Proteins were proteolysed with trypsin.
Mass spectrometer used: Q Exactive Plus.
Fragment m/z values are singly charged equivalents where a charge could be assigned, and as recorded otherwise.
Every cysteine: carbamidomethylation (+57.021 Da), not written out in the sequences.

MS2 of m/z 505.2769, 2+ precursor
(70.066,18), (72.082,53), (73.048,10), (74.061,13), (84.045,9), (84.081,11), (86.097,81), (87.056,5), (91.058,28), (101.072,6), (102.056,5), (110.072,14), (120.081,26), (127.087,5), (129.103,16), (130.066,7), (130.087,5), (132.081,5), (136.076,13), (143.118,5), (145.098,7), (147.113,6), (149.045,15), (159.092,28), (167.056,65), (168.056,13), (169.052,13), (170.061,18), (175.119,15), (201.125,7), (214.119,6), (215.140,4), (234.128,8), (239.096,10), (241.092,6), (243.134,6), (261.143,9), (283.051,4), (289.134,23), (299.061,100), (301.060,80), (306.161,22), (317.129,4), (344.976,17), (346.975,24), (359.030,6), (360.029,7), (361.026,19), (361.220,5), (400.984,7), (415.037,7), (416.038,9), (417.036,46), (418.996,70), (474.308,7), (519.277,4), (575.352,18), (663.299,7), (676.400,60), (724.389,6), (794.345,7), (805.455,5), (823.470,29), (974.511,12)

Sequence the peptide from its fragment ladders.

The precursor at m/z 505.2769, charge 2+, has a neutral mass of 1008.539 Da.

y series, read from the C-terminus, starting from water plus a proton (19.018):
y1 175.119: +156.101 = R
y3 361.220: +186.101 = a gap consistent with S + V
y4 474.308: +113.088 = L/I
y5 575.352: +101.044 = T
y6 676.400: +101.048 = T
y7 823.470: +147.070 = F
From: last y ion; to: whole peptide (MH+); difference: 186.08 = W

Combined: WFTTL(186.101 Da)R. These steps give only the mass of each gap. L is written for L/I.

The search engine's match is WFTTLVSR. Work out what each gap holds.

186.101 = VS (calculated 186.100)
Its calculated mass is 1008.539 Da, and the precursor gives 1008.539.

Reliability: high
Fragment ions: 72.082 (imm(V)); 74.061 (imm(T)); 86.097 (imm(L/I)); 120.081 (imm(F)); 159.092 (imm(W)); 175.119 (y1); 306.161 (a2); 361.220 (y3); 474.308 (y4); 575.352 (y5); 676.400 (y6); 805.455 (y7-H2O); 823.470 (y7)